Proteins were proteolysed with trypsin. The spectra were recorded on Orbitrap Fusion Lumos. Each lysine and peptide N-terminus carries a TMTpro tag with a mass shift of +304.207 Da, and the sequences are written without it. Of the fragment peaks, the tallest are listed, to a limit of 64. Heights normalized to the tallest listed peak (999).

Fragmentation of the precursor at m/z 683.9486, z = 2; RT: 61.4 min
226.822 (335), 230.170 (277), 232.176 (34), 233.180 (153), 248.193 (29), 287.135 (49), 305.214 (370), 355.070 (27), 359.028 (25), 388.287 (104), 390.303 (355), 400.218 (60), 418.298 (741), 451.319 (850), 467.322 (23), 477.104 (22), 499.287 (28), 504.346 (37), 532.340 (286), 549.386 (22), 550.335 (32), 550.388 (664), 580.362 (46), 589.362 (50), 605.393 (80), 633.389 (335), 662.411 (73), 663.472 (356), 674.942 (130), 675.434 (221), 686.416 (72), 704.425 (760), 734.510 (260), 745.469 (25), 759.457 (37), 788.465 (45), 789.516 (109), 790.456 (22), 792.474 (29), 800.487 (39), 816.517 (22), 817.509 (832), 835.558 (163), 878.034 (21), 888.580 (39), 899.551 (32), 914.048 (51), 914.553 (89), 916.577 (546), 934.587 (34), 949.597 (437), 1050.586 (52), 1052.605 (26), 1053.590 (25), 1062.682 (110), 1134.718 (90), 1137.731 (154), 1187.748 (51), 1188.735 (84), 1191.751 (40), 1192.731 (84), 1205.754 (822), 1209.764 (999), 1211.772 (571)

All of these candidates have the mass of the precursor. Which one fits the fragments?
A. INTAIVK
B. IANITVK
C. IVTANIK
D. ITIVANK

Candidate A: INTAIVK.

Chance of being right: 0.99
Fragment ions: 287.135 = int. NTA; 305.214 = cleaved tag; 390.303 = a1+; 400.218 = int. NTAI; 418.298 = b1+; 451.319 = y1+; 504.346 = a2+; 532.340 = b2+; 550.388 = y2+; 605.393 = a3+; 633.389 = b3+; 663.472 = y3+; 674.942 = prec-H2O++; 675.434 = prec-NH3++; 686.416 = b4-H2O+; 704.425 = b4+; 734.510 = y4+; 789.516 = a5+; 800.487 = b5-NH3+; 817.509 = b5+; 835.558 = y5+; 888.580 = a6+; 899.551 = b6-NH3+; 916.577 = b6+; 949.597 = y6+